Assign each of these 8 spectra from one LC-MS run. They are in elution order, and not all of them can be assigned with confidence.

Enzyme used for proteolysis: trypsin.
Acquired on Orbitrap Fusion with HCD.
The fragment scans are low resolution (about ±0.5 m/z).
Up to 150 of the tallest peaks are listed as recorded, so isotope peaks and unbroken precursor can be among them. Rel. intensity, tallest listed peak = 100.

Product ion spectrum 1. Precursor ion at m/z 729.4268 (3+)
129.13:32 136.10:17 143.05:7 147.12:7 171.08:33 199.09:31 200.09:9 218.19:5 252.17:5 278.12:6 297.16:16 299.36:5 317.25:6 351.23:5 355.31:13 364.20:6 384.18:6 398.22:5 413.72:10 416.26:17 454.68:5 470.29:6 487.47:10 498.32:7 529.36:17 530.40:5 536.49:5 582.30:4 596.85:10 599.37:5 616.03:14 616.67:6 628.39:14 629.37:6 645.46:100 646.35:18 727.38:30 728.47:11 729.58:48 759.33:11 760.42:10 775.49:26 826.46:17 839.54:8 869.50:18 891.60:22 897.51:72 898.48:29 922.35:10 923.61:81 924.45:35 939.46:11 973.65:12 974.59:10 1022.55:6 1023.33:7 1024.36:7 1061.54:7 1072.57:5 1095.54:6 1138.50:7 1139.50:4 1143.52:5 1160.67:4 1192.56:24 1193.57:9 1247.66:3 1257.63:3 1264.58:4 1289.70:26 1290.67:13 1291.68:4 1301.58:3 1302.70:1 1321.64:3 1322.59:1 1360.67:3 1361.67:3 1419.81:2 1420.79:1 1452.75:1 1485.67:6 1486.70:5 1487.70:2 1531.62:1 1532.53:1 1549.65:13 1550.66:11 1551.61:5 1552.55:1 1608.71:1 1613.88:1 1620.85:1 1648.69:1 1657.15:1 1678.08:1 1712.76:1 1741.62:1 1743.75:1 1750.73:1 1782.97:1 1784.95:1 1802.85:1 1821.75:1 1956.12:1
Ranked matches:
* K(ac)TLLTQVAPPGVTAHVVDVAK [fair]
* (ac)-KTLLTQVAPPGVTAHVVDVAK [speculative]
The site of the modification is ambiguous.
Marked peaks for the leading candidate: y1-H2O (129.13) | a1 (143.05) | y1 (147.12) | y2 (218.19) | y3 (317.25) | b6-H2O++ (355.31) | b6++ (364.20) | y7++ (384.18) | y12+++ (398.22) | b7++ (413.72) | y15+++ (487.47) | b4 (498.32) | b5-NH3 (582.30) | y12++ (596.85) | b5 (599.37) | y13++ (645.46) | b6 (727.38) | b6 isotope (728.47) | b7 (826.46) | b8 (897.51) | b8 isotope (898.48) | y9 (939.46) | y11 (1095.54) | y12 (1192.56) | y12 isotope (1193.57) | b12 (1247.66) | y13 (1289.70) | y13 isotope (1290.67) | y14 (1360.67) | y14 isotope (1361.67) | b14 (1419.81) | b14 isotope (1420.79)

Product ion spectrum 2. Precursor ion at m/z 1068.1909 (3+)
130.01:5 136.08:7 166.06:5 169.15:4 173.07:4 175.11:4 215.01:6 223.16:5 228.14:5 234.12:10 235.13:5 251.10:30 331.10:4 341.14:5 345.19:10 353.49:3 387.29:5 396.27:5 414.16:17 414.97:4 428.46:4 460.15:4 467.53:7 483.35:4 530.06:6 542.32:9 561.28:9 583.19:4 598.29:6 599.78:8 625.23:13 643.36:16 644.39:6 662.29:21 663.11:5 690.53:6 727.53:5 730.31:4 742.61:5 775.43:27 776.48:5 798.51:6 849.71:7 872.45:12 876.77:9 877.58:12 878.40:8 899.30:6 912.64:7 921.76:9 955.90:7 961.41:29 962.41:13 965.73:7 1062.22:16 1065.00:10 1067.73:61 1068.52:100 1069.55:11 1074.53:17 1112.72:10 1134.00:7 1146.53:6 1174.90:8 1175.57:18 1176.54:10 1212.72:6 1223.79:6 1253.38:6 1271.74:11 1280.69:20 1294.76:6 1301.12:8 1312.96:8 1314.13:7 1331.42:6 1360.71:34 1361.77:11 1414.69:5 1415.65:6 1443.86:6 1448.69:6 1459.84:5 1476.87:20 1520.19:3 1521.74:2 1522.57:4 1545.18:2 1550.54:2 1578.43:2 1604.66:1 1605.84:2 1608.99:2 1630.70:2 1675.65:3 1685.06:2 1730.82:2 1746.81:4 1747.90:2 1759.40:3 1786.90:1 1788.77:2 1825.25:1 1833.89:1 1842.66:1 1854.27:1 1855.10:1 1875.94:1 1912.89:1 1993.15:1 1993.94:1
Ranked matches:
* LHYQTPNKSEQ(deam)EGTEVGQTLWLTTDVAR [fair]
* LHYQTPN(deam)KSEQEGTEVGQTLWLTTDVAR [speculative]
The site of the modification is ambiguous.
Marked peaks for the leading candidate: immonium Y (136.08) | y3++ (173.07) | y1 (175.11) | a2 (223.16) | y2-H2O (228.14) | b2 (251.10) | y3 (345.19) | b3 (414.16) | b3 isotope (414.97) | y4 (460.15) | b4 (542.32) | y5 (561.28) | b10++ (599.78) | b5-H2O (625.23) | b5 (643.36) | y6 (662.29) | y6 isotope (663.11) | y13++ (730.31) | y7 (775.43) | y7 isotope (776.48) | b15++ (872.45) | b16++ (921.76) | y8 (961.41) | y8 isotope (962.41) | p-H2O+++ (1062.22) | b19++ (1065.00) | y9 (1074.53) | b20-H2O++ (1112.72) | y21++ (1174.90) | y10 (1175.57) | y10 isotope (1176.54) | y23++ (1280.69) | b23-H2O++ or b23-NH3++ (1312.96) | y24++ (1331.42) | y12 (1360.71) | y12 isotope (1361.77) | y13 (1459.84) | y26++ (1476.87) | y27++ (1545.18) | y16 (1746.81) | y16 isotope (1747.90) | b16 (1842.66) | y17 (1875.94)

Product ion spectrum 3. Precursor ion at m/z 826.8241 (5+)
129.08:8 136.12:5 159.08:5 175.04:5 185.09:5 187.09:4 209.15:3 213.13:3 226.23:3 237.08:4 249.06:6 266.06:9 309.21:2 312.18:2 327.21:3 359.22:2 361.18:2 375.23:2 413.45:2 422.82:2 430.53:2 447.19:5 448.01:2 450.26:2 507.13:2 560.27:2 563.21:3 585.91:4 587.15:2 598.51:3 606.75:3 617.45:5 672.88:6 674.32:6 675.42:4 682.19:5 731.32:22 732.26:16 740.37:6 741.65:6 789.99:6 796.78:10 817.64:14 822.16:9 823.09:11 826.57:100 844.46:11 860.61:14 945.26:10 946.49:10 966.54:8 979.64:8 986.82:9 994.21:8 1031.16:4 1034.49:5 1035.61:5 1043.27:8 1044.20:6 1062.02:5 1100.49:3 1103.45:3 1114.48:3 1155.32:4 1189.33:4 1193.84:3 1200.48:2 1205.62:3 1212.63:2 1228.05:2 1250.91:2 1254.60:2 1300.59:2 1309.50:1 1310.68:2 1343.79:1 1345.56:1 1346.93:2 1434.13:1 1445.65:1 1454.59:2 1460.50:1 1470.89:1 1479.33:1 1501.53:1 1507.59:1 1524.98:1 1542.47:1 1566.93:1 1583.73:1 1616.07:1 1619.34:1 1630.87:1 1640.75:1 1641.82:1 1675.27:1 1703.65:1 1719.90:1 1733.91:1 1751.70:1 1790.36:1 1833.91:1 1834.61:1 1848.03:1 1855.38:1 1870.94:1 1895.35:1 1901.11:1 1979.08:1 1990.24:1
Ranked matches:
* HQLALTGDEDRLQLEWHQALLRGEM(ox)PQTIGGGIGQSR isolated at M+3 [fair]
* HQLALTGDEDRLQLEW(ox)HQALLRGEMPQTIGGGIGQSR isolated at M+3 [speculative]
* HQLALTGDEDRLQLEWHQALLRGEM(ox)PQ(deam)TIGGGIGQSR isolated at M+2 [speculative]
Marked peaks for the leading candidate: immonium W (159.08) | y1 (175.04) | b2-NH3 (249.06) | b2 (266.06) | y6++ (309.21) | y9++ (422.82) | y4 (447.19) | y4 isotope (448.01) | b4 (450.26) | y5 (560.27) | b5 (563.21) | y12++ (585.91) | y7 (674.32) | y8 (731.32) | y21+++ (741.65) | y9 (844.46) | b15++ (860.61) | b25+++ (986.82) | y20++ (1043.27) | y31+++ (1155.32) | y13-NH3 (1300.59) | b25++ (1479.33) | b15 (1719.90)

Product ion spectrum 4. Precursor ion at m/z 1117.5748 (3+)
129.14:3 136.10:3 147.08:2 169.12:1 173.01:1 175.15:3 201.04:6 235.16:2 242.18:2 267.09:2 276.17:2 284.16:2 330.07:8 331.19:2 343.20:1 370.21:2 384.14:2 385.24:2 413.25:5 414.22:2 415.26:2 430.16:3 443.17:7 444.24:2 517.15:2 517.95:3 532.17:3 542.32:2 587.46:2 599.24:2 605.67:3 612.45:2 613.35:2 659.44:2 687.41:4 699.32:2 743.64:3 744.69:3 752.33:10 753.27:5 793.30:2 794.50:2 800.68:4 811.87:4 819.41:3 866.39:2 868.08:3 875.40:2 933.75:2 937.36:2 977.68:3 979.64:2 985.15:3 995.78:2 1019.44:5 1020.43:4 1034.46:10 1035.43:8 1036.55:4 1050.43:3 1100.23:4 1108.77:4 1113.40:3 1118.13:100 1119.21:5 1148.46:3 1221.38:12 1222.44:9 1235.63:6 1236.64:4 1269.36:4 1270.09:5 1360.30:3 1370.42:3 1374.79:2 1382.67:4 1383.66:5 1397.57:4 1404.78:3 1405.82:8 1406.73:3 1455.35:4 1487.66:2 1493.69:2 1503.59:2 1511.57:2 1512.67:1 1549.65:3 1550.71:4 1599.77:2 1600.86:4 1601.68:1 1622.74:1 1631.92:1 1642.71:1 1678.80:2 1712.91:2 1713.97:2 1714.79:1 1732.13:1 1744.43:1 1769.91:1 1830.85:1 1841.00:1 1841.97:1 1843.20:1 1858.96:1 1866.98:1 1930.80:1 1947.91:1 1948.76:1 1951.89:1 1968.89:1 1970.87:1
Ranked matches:
* AEEIVASNPEK(me3)YLLLQQFSNPANPEIHEK [good]
Formula: C151H236N38O48; Monoisotopic mass: 3349.7194 Da; Bond coverage: 20 of 28
Marked peaks: y1-H2O (129.14) | immonium Y (136.10) | y1 (147.08) | a2 (173.01) | b2 (201.04) | y2 (276.17) | b3 (330.07) | y3 (413.25) | y3 isotope (414.22) | b4 (443.17) | b4 isotope (444.24) | y9++ (517.95) | b5 (542.32) | b6 (613.35) | b12++ (687.41) | y6 (752.33) | y6 isotope (753.27) | b14++ (800.68) | y7 (866.39) | y8 (937.36) | b17++ (985.15) | y9 (1034.46) | y9 isotope (1035.43) | y10 (1148.46) | y11 (1235.63) | y11 isotope (1236.64) | y21++ (1269.36) | y12 (1382.67) | y13-NH3 (1493.69) | y26++ (1511.57) | b14 (1599.77) | b15 (1712.91) | b16 (1841.00) | b16 isotope (1841.97) | b17 (1968.89)

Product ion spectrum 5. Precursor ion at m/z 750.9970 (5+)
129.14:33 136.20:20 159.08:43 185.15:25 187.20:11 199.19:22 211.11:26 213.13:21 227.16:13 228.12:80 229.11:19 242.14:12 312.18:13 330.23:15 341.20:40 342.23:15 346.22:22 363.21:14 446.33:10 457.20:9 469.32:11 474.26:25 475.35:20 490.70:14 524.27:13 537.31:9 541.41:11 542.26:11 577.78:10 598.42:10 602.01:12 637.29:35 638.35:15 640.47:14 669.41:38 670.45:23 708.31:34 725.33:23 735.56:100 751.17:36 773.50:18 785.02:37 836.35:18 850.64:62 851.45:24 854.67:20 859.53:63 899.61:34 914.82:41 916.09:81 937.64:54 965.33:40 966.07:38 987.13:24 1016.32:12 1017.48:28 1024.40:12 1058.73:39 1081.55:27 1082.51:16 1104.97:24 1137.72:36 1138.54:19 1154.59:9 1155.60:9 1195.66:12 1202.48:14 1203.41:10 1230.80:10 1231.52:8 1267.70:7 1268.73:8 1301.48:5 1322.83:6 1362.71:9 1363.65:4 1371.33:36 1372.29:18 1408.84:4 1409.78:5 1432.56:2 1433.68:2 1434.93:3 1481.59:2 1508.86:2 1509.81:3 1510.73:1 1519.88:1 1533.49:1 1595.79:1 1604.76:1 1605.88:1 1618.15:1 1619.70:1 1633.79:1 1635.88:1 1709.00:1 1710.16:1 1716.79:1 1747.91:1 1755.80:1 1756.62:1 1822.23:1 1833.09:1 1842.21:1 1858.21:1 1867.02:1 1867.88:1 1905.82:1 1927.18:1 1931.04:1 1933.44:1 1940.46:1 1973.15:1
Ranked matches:
* VQLVETVIKPALAN(deam)GTWVIGDRHDLSTQAYQGGGR [good]
Formula: C165H264N48O52; Monoisotopic mass: 3749.9489 Da; Bond coverage: 17 of 34
Marked peaks: immonium Y (136.20) | immonium W (159.08) | b2-NH3 (211.11) | b2 (228.12) | b3 (341.20) | y4 (346.22) | y5-NH3 (457.20) | y9++ (469.32) | y5 (474.26) | y6 (637.29) | y6 isotope (638.35) | y7 (708.31) | y14++ (773.50) | y8 (836.35) | y16++ (859.53) | y26+++ (914.82) | y17++ (916.09) | y18++ (965.33) | b19++ (1017.48) | y10 (1024.40) | y19++ (1058.73) | y23++ (1230.80) | y25++ (1322.83) | y26++ (1371.33) | b16 (1635.88)

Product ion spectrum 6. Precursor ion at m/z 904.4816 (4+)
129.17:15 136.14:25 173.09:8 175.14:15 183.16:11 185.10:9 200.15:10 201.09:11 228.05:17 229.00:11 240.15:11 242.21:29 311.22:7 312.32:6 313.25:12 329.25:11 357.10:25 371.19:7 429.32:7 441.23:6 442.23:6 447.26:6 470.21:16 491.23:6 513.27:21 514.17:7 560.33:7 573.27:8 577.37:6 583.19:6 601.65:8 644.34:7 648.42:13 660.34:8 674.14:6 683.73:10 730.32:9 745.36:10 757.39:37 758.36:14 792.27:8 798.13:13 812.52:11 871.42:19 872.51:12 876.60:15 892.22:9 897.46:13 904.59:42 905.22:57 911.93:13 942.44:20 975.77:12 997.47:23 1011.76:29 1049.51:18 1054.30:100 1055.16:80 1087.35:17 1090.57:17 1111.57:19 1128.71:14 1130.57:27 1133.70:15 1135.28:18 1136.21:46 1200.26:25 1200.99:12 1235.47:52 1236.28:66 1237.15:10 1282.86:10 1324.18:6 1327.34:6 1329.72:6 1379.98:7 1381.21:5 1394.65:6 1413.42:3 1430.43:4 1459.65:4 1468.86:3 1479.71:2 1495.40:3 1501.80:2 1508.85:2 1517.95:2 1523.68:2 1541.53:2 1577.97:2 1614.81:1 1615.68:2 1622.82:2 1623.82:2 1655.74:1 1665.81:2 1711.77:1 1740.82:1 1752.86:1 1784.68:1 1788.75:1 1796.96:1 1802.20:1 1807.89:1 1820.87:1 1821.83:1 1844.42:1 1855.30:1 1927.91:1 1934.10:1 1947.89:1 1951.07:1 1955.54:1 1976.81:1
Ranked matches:
* GAVEIIFKGHQDVEAAQAEYVE(me)KFAIPFPAAVR [fair]
* GAVEIIFKGHQDVEAAQAEYVEK(me)FAIPFPAAVR [speculative]
* GAVEIIFKGHQDVEAAQAE(me)YVEKFAIPFPAAVR [speculative]
The site of the modification is ambiguous.
Marked peaks for the leading candidate: b2 (129.17) | immonium Y (136.14) | y3++ (173.09) | y1 (175.14) | a3 (200.15) | b3 (228.05) | b4 (357.10) | b5 (470.21) | y5 (513.27) | y5 isotope (514.17) | b6 (583.19) | b12++ (648.42) | y6 (660.34) | b7 (730.32) | y7 (757.39) | y7 isotope (758.36) | b15++ (798.13) | y22+++ (812.52) | b24+++ (892.22) | b17++ or b9-H2O (897.46) | y16++ (911.93) | y17++ (975.77) | b19++ (997.47) | y28+++ (1049.51) | y20++ (1111.57) | b21++ (1128.71) | b22++ (1200.26) | b13 (1394.65) | b16 (1665.81)

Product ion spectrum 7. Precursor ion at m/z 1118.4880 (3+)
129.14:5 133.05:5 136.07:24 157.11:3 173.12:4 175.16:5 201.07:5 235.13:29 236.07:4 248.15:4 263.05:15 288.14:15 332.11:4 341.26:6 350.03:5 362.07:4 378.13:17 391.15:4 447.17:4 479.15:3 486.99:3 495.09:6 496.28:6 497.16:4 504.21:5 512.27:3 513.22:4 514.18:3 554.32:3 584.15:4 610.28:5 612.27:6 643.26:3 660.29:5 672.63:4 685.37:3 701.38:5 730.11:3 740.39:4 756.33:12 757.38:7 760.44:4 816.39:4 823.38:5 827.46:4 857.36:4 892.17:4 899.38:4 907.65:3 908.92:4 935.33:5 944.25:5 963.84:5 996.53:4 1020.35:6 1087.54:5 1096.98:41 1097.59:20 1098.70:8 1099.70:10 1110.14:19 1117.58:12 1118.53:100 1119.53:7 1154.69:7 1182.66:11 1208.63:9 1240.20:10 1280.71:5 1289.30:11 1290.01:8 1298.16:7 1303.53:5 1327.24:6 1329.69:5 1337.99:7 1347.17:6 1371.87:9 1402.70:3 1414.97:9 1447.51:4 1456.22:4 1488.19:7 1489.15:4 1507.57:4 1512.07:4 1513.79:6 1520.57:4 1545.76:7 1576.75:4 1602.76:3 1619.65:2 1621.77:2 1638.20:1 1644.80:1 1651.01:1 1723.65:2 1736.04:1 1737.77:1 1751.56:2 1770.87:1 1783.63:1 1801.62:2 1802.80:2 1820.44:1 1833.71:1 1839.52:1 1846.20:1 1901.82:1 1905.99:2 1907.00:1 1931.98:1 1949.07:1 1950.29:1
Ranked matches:
* YVDFSYVDGN(deam)EYVFM(ox)DKEDYTPYTFTK [fair]
* YVDFSYVDGNEYVFM(ox)DKEDYTPYTFTK isolated at M+1 [speculative]
The 1 Da shift has two readings: isotope or deamidation.
Marked peaks for the leading candidate: y1-H2O (129.14) | immonium Y (136.07) | a2 (235.13) | y2 (248.15) | b2 (263.05) | a3 (350.03) | b3 (378.13) | y4-NH3 (479.15) | y4 (496.28) | b5 (612.27) | y6 (756.33) | y6 isotope (757.38) | y7 (857.36) | y8 (1020.35) | y17++ (1096.98) | b18++ (1110.14) | y18++ (1154.69) | b20-H2O++ or y20++ (1240.20) | y21++ (1290.01) | y22++ (1371.87) | y23++ (1414.97) | y12 (1507.57) | y14-H2O (1783.63) | y14 (1801.62) | y14 isotope (1802.80)

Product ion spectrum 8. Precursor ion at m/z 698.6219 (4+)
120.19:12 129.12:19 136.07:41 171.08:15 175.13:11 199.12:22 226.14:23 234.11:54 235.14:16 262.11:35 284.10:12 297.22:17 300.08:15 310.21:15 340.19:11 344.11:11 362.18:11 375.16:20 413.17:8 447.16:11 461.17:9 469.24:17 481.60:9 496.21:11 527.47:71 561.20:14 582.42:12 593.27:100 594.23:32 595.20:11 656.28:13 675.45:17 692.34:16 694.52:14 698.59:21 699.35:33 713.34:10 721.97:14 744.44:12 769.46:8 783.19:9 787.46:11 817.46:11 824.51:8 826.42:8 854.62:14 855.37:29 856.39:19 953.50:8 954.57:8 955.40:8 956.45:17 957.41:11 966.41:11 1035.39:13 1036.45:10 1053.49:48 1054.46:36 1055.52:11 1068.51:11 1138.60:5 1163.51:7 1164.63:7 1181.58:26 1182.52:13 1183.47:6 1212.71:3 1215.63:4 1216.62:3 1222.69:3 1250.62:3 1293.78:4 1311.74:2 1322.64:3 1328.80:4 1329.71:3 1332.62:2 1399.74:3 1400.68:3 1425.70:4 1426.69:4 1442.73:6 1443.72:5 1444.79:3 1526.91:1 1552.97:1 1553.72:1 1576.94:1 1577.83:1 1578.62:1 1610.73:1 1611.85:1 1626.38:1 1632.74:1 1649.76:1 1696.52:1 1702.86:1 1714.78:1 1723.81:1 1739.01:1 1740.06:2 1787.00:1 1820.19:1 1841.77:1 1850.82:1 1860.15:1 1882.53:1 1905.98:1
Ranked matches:
* NFIDAIIK(carb)EKINPAGAPTYVPGEYK [tentative]
* NFIDAIIKEK(carb)INPAGAPTYVPGEYK [tentative]
The site of the modification is ambiguous.
Marked peaks for the leading candidate: immonium F (120.19) | y1-H2O (129.12) | immonium Y (136.07) | a2 (234.11) | b2 (262.11) | y5++ (297.22) | y2 (310.21) | b3 (375.16) | b12+++ (481.60) | y4 (496.21) | y9++ (527.47) | b5 (561.20) | y5 (593.27) | y5 isotope (594.23) | b6-H2O (656.28) | y13++ (675.45) | y6 (692.34) | b12-NH3++ or b12-H2O++ (713.34) | b12++ (721.97) | y20+++ (744.44) | b7-H2O (769.46) | b7 (787.46) | y7 (855.37) | y7 isotope (856.39) | y8 (956.45) | y8 isotope (957.41) | y9 (1053.49) | y9 isotope (1054.46) | y11-H2O (1163.51) | y11-NH3 (1164.63) | y11 (1181.58) | y11 isotope (1182.52) | b10 (1215.63) | b10 isotope (1216.62) | b11-NH3 (1311.74) | b11 (1328.80) | b11 isotope (1329.71) | y13-NH3 (1332.62) | b12-NH3 (1425.70) | b12-NH3 isotope (1426.69) | b12 (1442.73) | b12 isotope (1443.72) | b16 (1739.01)